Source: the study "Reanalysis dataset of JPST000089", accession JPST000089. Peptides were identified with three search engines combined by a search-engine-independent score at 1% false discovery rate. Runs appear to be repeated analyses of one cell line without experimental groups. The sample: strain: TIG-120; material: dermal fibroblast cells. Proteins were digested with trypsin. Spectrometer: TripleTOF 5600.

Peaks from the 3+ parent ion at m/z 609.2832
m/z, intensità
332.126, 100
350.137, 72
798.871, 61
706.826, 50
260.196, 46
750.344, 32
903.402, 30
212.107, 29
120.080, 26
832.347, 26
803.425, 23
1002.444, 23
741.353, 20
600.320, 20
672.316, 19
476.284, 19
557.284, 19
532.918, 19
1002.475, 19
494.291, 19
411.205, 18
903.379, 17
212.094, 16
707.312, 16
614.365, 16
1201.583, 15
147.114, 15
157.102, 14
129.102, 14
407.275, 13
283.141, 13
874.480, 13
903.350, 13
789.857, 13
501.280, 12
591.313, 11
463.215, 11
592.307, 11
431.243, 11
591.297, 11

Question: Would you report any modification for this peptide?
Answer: Yes (carbamidomethylation on C12 and carbamidomethylation on C15).

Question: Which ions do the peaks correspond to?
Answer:
ion	m/z
y1-18	129.102
y1	147.114
b3-18	212.107
y2	260.196
internal PNA	283.141
y14^3	532.918
y4	557.284
y5	672.316
y12^2	706.826
y13^2	750.344
y14-18^2	789.857
y14^2	798.871
y6	832.347
y7	903.379
y8	1002.444

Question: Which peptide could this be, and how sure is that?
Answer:
#1 ASAPSPNAQVAC[Carbamidomethyl]DHC[Carbamidomethyl]LK 99%